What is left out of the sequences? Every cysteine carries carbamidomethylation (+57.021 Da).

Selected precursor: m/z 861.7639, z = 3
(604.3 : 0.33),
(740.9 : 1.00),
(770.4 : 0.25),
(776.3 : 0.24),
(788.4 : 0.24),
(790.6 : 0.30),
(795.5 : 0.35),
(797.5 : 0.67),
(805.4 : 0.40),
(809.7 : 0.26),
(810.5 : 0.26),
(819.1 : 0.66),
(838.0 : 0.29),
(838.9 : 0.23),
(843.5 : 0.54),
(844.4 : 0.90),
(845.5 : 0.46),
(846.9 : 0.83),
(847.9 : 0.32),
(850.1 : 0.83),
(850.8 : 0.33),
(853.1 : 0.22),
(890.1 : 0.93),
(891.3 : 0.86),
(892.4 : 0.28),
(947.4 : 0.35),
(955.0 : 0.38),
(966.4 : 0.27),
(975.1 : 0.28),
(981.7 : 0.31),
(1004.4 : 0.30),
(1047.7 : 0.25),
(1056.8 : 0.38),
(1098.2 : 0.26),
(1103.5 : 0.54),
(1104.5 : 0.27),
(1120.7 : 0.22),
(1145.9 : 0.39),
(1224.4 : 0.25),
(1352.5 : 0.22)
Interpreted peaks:
| m/z | ion |
|---|---|
| 604.3 | y5 |
| 740.9 | y13^2+ |
| 776.3 | y7 |
| 788.4 | b8-NH3 |
| 790.6 | y14^2+ or b16^2+ |
| 805.4 | b8 |
| 819.1 | y15^2+ |
| 838.0 | b17-H2O^2+ |
| 846.9 | b17^2+ |
| 890.1 | y17^2+ |
| 947.4 | b10 |
| 955.0 | b19^2+ |
| 966.4 | y19-NH3^2+ or y19-H2O^2+ |
| 975.1 | y19^2+ |
| 1004.4 | b11 or y9 |
| 1047.7 | b21^2+ or y20-H2O^2+ |
| 1056.8 | y20^2+ |
| 1098.2 | b22^2+ |
| 1103.5 | b12 |
| 1104.5 | b12 13C |
| 1120.7 | y21^2+ |
Likeliest peptide: ANASQYGLAAGVFTNNLDTANTLTR
Probability: 90%
Mods: none
Mass error: -1.0 ppm
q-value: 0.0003
Order not shown by the fragments: A1-S4, G7-L8, G11-V12, F13-L17, N21-T22, L23-R25

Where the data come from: The digest was prepared with trypsin. The data were collected using CID fragmentation. Fragment m/z values are accurate only to about 0.5.